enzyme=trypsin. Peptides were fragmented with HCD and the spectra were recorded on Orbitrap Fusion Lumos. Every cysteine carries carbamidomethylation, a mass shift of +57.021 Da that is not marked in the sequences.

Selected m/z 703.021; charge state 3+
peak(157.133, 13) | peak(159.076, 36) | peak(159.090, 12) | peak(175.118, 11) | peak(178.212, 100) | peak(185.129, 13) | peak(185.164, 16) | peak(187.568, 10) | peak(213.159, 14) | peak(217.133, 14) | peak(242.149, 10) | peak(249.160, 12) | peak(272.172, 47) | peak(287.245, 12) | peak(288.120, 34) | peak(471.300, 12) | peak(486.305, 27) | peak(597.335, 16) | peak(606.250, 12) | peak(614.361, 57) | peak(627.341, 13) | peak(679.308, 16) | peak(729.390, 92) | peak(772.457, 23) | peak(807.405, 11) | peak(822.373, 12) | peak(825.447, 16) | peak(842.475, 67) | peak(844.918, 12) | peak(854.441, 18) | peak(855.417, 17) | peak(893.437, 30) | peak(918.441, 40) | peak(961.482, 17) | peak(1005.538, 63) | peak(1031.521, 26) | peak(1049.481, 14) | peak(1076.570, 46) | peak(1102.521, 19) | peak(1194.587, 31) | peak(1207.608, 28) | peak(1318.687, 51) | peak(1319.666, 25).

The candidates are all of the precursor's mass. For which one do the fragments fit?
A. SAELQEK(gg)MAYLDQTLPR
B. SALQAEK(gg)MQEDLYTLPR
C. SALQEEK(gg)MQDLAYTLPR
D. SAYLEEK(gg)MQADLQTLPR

SAELQEK(gg)MAYLDQTLPR, listed as A. Ion types: b and y; matched: 13 for A, 5 for B, 7 for C and 7 for D.

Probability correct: 0.99
Ions assigned: 175.118 = y1 +R; 272.172 = y2 +P; 486.305 = y4 +TL; 614.361 = y5 +Q; 729.390 = y6 +D; 842.475 = y7 +L; 1005.538 = y8 +Y; 1076.570 = y9 +A; 1207.608 = y10 +M; 159.076 = b2 +SA; 288.120 = b3 +E; 1102.521 = b9; 918.441 = b15++; 597.335 = y5-NH3; 825.447 = y7-NH3; 844.918 = y13-H2O++; 242.149 = internal-LQ